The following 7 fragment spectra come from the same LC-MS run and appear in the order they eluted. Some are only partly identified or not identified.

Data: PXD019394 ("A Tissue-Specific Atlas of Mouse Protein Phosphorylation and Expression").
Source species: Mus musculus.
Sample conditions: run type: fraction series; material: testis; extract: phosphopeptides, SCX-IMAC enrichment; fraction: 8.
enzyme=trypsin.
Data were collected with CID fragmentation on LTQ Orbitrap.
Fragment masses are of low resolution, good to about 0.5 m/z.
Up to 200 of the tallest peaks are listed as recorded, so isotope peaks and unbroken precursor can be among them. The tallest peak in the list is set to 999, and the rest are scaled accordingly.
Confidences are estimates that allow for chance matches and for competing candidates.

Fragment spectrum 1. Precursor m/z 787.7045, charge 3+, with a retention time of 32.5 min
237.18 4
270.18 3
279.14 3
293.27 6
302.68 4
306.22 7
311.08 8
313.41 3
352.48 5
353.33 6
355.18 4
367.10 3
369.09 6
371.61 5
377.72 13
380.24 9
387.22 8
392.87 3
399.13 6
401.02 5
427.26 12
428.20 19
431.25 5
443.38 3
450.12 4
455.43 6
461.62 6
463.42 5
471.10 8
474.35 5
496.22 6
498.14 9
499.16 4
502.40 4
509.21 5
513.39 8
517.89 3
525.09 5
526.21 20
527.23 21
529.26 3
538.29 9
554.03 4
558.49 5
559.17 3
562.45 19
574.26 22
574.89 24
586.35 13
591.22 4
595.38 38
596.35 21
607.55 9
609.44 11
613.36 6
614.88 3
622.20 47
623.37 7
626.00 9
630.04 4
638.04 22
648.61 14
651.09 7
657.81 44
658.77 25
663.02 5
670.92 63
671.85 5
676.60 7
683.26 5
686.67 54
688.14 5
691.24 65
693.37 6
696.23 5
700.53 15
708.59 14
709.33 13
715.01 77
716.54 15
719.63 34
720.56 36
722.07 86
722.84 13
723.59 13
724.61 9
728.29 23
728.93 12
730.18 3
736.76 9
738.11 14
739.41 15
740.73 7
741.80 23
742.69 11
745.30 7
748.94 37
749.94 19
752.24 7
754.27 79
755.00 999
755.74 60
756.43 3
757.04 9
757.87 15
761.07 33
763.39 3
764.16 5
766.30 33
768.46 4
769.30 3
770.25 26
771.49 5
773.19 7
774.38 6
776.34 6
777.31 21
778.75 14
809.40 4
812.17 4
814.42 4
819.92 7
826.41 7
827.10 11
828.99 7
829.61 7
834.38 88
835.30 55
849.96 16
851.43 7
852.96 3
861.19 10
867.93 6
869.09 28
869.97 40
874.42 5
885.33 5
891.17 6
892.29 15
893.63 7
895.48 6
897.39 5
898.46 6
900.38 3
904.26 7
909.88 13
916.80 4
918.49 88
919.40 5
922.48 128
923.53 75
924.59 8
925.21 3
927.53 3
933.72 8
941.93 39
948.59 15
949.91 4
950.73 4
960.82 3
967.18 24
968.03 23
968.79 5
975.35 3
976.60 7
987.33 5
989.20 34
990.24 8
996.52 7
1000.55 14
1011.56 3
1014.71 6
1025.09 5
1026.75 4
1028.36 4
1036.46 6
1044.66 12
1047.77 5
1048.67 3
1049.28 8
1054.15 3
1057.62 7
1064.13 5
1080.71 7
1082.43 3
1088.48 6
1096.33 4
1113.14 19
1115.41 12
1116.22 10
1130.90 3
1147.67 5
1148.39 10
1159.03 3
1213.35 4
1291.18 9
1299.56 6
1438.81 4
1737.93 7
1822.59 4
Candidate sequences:
* FAAHVS[+79.9663]PAQGS[+79.9663]PKPAPAASPGVR with an M+1 precursor [almost certain]
Cleavages seen: 8 of 22 | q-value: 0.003 | Observed mass: 2360.092 Da (M+1 peak)
Annotated peaks: 754.27 y8, 922.48 y10, 574.26 y12++, 657.81 y13++, 834.38 y17++, 691.24 y20+++, 526.21 b5, 989.20 b9, 869.09 y18-H3PO4++, 595.38 b6-H3PO4, 670.92 b13-H3PO4++, 755.00 precursor-H3PO4+++, 990.24 b9 iso1

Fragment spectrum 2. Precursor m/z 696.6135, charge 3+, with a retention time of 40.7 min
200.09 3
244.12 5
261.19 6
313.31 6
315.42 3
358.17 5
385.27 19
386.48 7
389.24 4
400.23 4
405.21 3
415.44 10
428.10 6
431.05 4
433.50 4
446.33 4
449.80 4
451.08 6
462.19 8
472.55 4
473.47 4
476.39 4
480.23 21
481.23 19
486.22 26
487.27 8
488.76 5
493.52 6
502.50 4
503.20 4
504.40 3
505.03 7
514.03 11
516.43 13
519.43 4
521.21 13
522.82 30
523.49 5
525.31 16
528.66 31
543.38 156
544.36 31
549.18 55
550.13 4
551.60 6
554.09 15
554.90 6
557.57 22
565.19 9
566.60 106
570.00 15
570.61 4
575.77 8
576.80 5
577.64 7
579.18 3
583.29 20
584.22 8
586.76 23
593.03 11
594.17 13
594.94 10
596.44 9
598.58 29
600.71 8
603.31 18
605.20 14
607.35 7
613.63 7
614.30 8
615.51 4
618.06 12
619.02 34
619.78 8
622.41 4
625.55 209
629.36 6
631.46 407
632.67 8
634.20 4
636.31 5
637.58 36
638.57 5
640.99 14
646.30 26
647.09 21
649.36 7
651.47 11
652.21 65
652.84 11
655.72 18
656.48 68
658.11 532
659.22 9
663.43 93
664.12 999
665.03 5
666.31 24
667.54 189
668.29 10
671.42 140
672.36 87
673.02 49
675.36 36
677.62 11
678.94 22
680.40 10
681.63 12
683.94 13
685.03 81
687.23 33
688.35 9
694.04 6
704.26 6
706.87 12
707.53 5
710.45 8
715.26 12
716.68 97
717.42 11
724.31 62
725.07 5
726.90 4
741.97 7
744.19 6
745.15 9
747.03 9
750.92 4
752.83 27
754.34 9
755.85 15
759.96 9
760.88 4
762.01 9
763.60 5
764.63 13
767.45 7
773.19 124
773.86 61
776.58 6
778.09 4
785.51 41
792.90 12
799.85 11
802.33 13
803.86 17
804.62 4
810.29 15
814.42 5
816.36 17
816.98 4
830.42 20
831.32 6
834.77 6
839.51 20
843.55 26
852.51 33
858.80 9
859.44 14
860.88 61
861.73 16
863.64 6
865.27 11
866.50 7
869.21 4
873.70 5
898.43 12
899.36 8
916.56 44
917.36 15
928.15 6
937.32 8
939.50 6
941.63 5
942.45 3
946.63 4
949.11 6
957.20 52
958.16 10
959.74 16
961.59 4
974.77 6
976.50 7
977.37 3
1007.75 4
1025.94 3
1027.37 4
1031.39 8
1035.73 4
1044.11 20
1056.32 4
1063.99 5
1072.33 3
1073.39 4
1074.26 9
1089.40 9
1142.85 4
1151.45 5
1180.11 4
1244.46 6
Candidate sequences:
* S[+79.9663]RSS[+79.9663]S[+79.9663]PDSKMELGTPLR [about even]
* S[+79.9663]RS[+79.9663]SS[+79.9663]PDSKMELGTPLR [less likely]
* SRS[+79.9663]S[+79.9663]S[+79.9663]PDSKMELGTPLR [less likely]
Observed mass: 2086.819 Da
Annotated peaks (top candidate): 486.22 y4, 543.38 y5, 656.48 y6, 785.51 y7, 916.56 y8, 566.60 y10++, 957.20 b7, 586.76 b9++, 652.21 b10++, 716.68 b11++, 773.19 b12++, 663.43 y12-H2O++, 480.23 b4-H3PO4, 667.54 b11-H3PO4++, 724.31 b12-H3PO4++, 752.83 b13-H3PO4++, 664.12 precursor-H3PO4+++, 487.27 y4 iso1, 544.36 y5 iso1, 917.36 y8 iso1, 958.16 b7 iso1

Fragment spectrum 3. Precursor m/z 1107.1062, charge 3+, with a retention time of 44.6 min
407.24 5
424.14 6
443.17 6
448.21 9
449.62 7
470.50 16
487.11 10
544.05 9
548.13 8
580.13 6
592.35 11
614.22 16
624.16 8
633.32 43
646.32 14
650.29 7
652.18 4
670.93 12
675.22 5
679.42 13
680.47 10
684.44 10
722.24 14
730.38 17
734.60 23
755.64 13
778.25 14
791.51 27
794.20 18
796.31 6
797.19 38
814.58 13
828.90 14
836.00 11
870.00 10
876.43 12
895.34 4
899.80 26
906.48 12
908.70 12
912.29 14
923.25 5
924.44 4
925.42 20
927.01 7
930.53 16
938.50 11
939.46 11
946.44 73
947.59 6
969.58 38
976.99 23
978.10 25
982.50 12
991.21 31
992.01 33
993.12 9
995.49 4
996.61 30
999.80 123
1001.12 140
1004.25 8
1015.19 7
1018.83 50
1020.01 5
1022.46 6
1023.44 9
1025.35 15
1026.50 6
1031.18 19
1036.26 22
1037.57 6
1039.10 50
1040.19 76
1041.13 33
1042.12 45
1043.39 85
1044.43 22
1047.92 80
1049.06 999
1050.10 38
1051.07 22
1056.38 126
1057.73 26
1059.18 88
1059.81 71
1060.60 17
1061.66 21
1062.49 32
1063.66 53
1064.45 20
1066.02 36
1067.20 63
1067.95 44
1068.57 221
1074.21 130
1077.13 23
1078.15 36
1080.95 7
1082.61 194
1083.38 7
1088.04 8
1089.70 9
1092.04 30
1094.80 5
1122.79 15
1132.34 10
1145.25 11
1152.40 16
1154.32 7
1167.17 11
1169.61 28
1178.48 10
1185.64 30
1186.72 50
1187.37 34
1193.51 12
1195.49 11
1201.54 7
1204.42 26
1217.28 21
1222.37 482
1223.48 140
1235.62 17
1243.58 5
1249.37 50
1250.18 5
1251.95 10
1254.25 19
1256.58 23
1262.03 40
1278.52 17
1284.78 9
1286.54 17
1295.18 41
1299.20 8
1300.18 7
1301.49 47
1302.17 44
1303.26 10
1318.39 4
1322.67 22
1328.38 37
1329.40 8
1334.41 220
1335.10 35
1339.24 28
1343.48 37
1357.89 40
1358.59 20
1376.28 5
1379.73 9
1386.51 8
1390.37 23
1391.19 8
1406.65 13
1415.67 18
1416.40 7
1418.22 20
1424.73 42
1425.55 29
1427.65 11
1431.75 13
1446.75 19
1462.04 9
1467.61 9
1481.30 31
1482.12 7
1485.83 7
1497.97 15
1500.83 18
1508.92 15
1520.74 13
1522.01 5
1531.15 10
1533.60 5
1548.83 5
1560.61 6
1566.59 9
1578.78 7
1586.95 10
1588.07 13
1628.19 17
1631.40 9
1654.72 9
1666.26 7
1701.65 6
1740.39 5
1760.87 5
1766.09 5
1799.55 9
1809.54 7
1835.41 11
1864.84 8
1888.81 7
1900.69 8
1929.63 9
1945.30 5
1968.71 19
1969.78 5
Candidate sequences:
* SVNKDADSEYLPSNTS[+79.9663]DDDEPYYYYC[+57.0215]K with an M+1 precursor [about even]
* SVNKDADSEYLPSNT[+79.9663]SDDDEPYYYYC[+57.0215]K with an M+1 precursor [less likely]
Observed mass: 3318.297 Da (M+1 peak)
Annotated peaks (top candidate): 633.32 y4, 1056.38 y7, 1185.64 y8, 899.80 y13++, 1049.06 y16++, 946.44 b9, 1222.37 b11, 1262.03 b22++, 999.80 y16-H3PO4++, 1339.24 y22-H3PO4++, 1204.42 b11-H2O, 1301.49 b12-H2O, 1059.18 b19-NH3++, 1082.61 b20-H3PO4++, 1334.41 b23-H2O++, 1074.21 precursor-H3PO4+++, 947.59 b9 iso1, 1223.48 b11 iso1

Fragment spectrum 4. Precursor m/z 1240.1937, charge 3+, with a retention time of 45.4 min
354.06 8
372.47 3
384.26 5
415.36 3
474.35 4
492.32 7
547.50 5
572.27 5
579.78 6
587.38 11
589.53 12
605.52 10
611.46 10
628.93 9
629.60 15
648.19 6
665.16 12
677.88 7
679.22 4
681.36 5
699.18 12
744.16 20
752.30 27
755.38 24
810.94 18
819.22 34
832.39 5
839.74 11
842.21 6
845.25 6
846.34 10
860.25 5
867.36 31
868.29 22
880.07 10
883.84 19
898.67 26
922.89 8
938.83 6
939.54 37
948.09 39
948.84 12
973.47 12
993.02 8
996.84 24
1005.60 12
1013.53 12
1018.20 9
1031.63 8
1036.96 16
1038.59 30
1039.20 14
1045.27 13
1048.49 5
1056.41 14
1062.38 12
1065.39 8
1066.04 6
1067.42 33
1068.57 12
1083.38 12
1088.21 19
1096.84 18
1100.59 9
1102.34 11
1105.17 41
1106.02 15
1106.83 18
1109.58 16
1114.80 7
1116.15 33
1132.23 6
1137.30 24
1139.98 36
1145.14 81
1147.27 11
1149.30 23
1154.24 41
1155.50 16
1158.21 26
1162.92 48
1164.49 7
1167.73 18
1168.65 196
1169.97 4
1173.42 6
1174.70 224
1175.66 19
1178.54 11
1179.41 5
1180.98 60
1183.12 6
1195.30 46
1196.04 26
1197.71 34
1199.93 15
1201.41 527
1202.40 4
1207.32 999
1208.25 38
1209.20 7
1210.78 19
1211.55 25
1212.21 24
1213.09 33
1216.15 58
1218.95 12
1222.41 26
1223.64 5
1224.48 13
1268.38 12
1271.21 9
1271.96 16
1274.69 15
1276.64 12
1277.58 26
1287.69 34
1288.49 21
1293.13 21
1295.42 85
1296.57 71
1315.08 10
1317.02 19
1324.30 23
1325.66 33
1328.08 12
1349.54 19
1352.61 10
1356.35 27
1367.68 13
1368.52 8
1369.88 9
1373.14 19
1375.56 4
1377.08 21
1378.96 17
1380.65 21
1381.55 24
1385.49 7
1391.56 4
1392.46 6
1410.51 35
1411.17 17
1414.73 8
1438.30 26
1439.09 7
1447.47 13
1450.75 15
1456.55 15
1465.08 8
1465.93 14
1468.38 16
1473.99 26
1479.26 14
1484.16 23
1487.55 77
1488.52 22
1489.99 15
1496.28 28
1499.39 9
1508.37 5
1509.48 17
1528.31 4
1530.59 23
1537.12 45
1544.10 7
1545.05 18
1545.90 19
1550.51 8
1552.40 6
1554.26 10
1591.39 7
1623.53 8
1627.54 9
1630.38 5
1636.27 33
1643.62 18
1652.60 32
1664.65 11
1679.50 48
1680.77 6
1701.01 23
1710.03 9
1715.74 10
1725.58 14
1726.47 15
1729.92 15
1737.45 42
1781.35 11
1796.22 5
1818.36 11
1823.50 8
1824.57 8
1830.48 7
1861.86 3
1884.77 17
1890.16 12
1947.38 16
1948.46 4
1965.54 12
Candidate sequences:
* ADLDTLDTKGQES[+79.9663]S[+79.9663]SDQEQVDVESIDFSKENK with an M+1 precursor [less likely]
* ADLDTLDTKGQES[+79.9663]SS[+79.9663]DQEQVDVESIDFSKENK with an M+1 precursor [less likely]
* ADLDTLDTKGQESS[+79.9663]S[+79.9663]DQEQVDVESIDFSKENK with an M+1 precursor [less likely]
Observed mass: 3717.559 Da (M+1 peak)
Annotated peaks (top candidate): 752.30 y6, 867.36 y7, 1067.42 y9, 1410.51 y12, 948.09 y16++, 1487.55 y25++, 1154.24 b20++, 1496.28 y26-H3PO4++, 1356.35 b13-H3PO4, 1162.92 b21-H3PO4++, 1377.08 b25-H3PO4++, 1737.45 b31-H3PO4++, 1145.14 b20-H2O++ or y30-H3PO4+++, 1295.42 y11 or y22-H3PO4++, 1207.32 precursor-H3PO4+++, 868.29 y7 iso1, 1068.57 y9 iso1

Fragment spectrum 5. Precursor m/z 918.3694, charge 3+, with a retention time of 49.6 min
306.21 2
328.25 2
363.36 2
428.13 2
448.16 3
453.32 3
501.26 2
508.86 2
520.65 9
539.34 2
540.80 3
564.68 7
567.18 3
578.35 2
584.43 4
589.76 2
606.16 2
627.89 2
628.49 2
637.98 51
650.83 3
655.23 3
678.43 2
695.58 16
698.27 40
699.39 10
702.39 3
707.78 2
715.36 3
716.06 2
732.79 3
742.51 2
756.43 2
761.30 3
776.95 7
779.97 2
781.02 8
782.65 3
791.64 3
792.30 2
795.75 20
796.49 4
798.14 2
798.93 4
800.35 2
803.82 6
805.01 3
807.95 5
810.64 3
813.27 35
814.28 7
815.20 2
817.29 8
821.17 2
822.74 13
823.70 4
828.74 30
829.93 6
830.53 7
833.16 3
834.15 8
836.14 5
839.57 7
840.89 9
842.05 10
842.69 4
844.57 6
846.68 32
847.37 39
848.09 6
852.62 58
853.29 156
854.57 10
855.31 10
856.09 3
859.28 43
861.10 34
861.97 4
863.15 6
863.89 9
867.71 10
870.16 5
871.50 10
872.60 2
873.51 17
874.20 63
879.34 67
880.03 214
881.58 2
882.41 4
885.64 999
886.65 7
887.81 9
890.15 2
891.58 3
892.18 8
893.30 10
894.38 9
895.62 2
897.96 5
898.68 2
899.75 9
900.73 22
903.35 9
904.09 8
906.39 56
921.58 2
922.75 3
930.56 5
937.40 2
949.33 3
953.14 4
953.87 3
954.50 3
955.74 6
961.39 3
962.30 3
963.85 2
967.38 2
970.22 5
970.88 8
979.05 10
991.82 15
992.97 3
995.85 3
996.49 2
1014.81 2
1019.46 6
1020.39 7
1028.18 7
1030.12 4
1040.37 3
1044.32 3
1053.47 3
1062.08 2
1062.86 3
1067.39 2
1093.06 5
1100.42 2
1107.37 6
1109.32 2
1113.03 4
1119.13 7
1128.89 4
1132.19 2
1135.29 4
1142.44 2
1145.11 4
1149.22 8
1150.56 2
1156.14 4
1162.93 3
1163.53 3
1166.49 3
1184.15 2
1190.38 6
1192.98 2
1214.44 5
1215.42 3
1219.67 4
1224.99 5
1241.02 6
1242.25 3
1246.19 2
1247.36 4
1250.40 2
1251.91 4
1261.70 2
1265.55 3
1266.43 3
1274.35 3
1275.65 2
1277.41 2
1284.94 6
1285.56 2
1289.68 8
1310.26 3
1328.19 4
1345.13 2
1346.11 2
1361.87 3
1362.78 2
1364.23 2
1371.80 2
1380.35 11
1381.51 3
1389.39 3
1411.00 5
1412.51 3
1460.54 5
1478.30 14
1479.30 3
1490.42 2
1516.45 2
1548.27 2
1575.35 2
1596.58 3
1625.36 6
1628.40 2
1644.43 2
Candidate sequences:
* GNGS[+79.9663]GGSRENS[+79.9663]TVDFSKVDMNFMR with an M+1 precursor [less likely]
* GNGS[+79.9663]GGS[+79.9663]RENSTVDFSKVDMNFMR with an M+1 precursor [less likely]
* GNGSGGS[+79.9663]RENS[+79.9663]TVDFSKVDMNFMR with an M+1 precursor [less likely]
* GNGS[+79.9663]GGSRENST[+79.9663]VDFSKVDMNFMR with an M+1 precursor [less likely]
Observed mass: 2752.086 Da (M+1 peak)
Annotated peaks (top candidate): 698.27 y5, 637.98 y10++, 795.75 y13++, 879.34 y14++, 861.10 y22+++, 885.64 precursor-H3PO4+++, 699.39 y5 iso1

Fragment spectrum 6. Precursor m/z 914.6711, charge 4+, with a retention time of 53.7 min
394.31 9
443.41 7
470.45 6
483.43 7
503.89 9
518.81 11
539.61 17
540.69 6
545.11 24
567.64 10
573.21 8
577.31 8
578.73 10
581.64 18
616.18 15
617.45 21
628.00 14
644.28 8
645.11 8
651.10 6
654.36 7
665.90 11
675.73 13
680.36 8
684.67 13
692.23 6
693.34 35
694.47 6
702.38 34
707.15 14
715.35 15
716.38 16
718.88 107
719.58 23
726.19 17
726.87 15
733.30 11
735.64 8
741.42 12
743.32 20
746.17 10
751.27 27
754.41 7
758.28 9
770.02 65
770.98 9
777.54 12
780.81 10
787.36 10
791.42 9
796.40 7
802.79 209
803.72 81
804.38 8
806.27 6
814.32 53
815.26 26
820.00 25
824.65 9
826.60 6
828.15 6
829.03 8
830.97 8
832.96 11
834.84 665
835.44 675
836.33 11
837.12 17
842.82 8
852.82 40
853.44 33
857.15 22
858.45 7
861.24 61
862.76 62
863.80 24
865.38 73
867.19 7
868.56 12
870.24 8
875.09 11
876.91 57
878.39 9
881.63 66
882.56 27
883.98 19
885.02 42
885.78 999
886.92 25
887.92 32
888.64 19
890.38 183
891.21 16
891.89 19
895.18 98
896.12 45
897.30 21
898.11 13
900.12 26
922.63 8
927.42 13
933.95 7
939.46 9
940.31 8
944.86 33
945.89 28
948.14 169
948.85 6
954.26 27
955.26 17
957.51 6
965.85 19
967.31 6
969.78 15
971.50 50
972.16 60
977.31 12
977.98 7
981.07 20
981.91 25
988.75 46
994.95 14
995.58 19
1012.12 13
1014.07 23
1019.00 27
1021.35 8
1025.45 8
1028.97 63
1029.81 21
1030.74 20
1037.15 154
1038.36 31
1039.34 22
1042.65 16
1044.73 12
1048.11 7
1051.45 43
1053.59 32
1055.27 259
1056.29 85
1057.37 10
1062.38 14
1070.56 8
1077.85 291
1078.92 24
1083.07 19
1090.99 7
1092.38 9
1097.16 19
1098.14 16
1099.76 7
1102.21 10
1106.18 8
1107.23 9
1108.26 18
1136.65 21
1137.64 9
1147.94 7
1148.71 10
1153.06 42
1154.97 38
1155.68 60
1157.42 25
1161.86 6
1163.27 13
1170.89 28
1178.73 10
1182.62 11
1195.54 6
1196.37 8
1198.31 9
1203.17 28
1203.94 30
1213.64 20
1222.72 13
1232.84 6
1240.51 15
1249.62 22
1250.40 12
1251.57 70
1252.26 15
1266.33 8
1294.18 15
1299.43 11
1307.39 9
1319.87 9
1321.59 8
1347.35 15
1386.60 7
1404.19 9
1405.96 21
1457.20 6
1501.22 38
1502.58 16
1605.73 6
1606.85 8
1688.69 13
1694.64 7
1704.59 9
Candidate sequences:
* RSSS[+79.9663]SSAAAST[+79.9663]PPPGPPAPADPLGYLPLHGGYQYK with an M+1 precursor [less likely]
* RSS[+79.9663]SSSAAAST[+79.9663]PPPGPPAPADPLGYLPLHGGYQYK with an M+1 precursor [less likely]
* RSSSS[+79.9663]SAAAST[+79.9663]PPPGPPAPADPLGYLPLHGGYQYK with an M+1 precursor [less likely]
* RS[+79.9663]SSSSAAAST[+79.9663]PPPGPPAPADPLGYLPLHGGYQYK with an M+1 precursor [less likely]
Observed mass: 3654.655 Da (M+1 peak)
Annotated peaks (top candidate): 1028.97 y19++, 1077.85 y20++, 718.88 y20+++, 1203.17 y23++, 802.79 y23+++, 1251.57 y24++, 895.18 y25+++, 814.32 b8, 1055.27 b11-H3PO4, 1249.62 b13-H3PO4, 702.38 b15-H3PO4++, 834.84 b18-H3PO4++ or y24+++, 948.14 y27+++ or b29-H3PO4+++, 890.38 precursor-H3PO4++++, 815.26 b8 iso1, 1056.29 b11-H3PO4 iso1

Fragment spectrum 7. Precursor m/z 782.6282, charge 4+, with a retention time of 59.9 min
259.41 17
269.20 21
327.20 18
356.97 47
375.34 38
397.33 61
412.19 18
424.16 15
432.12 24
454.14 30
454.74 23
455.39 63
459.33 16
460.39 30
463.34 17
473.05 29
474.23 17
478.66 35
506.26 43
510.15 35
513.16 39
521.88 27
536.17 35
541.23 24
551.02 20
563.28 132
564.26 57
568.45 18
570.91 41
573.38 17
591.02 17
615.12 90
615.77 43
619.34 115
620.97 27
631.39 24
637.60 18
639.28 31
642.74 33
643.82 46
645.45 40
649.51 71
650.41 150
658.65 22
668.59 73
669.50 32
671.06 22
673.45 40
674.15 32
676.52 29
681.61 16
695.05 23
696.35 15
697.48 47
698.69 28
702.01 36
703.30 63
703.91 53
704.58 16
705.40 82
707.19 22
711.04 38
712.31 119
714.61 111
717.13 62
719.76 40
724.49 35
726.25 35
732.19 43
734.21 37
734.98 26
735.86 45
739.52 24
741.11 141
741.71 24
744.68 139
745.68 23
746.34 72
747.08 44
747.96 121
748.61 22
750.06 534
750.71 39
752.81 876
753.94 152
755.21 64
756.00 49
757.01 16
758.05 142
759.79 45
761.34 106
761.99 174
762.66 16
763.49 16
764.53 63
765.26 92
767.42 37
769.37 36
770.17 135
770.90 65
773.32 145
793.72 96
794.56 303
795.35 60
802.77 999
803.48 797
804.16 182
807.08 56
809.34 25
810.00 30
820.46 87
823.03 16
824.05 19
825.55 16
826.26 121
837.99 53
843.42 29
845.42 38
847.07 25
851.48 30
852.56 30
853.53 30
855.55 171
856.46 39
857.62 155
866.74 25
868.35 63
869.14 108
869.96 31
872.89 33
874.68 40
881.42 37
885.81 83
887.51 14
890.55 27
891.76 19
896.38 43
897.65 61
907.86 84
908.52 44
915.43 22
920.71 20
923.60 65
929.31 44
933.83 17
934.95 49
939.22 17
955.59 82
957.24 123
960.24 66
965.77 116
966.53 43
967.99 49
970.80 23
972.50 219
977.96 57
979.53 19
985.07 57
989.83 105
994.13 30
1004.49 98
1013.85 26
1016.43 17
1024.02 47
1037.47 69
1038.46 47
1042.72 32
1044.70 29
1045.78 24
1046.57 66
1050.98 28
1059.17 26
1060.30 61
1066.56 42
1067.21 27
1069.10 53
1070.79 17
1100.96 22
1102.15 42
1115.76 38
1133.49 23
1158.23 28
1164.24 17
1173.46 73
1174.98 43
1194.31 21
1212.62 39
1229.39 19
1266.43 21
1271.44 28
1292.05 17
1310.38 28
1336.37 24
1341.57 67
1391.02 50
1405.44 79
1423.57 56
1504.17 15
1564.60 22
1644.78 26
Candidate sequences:
* IVLFDTLLEEYSVPN[+0.9840]KDNQEESGMEAR [about even]
* IVLFDTLLEEYSVPNKDN[+0.9840]QEESGMEAR [less likely]
* IVLFDTLLEEYSVPNKDNQ[+0.9840]EESGMEAR [less likely]
Observed mass: 3126.484 Da
Annotated peaks (top candidate): 375.34 y3, 506.26 y4, 563.28 y5, 650.41 y6, 908.52 y8, 803.48 y14++, 1044.70 b9, 761.99 b13++, 989.83 b17++, 761.34 y7-H2O, 794.56 y14-H2O++, 752.81 b13-H2O++, 564.26 y5 iso1, 1045.78 b9 iso1